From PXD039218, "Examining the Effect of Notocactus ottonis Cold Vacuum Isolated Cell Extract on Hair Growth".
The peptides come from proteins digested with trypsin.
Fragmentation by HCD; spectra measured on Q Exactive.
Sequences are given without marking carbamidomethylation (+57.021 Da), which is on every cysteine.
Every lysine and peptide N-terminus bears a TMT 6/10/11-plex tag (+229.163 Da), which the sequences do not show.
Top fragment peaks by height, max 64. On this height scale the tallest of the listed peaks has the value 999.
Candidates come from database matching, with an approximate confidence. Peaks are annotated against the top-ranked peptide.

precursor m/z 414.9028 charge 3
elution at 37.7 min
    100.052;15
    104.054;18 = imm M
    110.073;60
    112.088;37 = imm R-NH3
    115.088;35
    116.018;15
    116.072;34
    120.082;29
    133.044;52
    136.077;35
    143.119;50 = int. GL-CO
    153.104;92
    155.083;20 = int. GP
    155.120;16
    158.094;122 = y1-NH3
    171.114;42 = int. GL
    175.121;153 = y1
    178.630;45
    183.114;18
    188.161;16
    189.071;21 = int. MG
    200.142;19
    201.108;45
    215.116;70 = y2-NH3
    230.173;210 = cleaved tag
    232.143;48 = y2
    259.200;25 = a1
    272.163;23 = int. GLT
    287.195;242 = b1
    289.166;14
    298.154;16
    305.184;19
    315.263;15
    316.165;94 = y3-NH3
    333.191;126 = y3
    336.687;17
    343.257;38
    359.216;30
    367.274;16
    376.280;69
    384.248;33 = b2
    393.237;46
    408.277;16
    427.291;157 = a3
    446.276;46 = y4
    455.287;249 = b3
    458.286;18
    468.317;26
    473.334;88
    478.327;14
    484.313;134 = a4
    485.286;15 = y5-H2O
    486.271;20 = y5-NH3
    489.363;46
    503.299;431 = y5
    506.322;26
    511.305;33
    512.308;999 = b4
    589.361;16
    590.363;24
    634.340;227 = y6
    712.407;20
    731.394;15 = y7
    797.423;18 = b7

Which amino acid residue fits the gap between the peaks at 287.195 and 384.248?
The spacing comes out at 97.053. That corresponds to proline (P), residue mass 97.053.

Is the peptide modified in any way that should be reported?
Nope.

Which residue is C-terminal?
Arginine (R).

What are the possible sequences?
GPAGPMGLTGR
Est. probability: 99%

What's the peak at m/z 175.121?
mz=175.121; ion=y1; description=the last residue (R), charge 1+